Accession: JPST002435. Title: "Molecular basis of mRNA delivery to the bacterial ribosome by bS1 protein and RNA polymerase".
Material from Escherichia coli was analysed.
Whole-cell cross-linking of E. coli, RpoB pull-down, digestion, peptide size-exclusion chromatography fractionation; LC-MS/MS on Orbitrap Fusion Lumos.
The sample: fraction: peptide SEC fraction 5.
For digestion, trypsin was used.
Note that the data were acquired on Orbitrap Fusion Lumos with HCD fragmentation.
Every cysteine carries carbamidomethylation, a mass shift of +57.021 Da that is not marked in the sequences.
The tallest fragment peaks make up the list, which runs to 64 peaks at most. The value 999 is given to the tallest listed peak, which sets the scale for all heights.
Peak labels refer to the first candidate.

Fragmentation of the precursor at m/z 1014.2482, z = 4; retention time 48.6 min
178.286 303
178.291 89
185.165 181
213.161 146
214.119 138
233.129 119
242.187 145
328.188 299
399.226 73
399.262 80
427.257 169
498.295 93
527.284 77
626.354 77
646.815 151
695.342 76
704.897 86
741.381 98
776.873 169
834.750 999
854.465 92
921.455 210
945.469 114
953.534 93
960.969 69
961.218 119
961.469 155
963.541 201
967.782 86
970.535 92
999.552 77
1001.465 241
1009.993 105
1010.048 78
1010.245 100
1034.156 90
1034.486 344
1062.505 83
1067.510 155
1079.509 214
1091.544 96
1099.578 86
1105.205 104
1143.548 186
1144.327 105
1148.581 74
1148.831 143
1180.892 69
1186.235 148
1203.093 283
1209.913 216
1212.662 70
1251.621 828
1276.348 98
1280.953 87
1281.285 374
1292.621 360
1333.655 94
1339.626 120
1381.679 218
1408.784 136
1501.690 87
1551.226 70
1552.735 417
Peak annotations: 970.535 is y9, 1099.578 is y10 +E, 1212.662 is y11 +I, 1408.784 is y13 +PV, 704.897 is y13 2+, 967.782 is y26 3+, 1501.690 is y27 2+ +T, 1001.465 is y27 3+, 1551.226 is y28 2+ +V, 1034.486 is y28 3+, 1067.510 is y29 3+ +V, 1105.205 is y30 3+ +L, 1143.548 is y31 3+ +D, 1186.235 is y32 3+ +Q, 1209.913 is y33 3+ +A, 1281.285 is y35 3+ +DV, 213.161 is b2 +LV, 328.188 is b3 +D, 427.257 is b4 +V, 498.295 is b5 +A, 626.354 is b6 +Q, 741.381 is b7 +D, 854.465 is b8 +L, 953.534 is b9 +V, 1180.892 is b33 3+, 185.165 is a2, 399.262 is a4, 1009.993 is parent-NH3 4+, 399.226 is int(VIEG), 1010.245 is parent-NH3 4+ 13C
Proposed sequence: LVDVAQDLVVTEDDCGTHEGIM[Oxidation]MTPVIEGGDVKEPLR
How sure: 90%
Mods: oxidation on M22; Formula: C171H281N45O62S3; Intensity explained: 39%; Precursor neutral mass: 4052.964 Da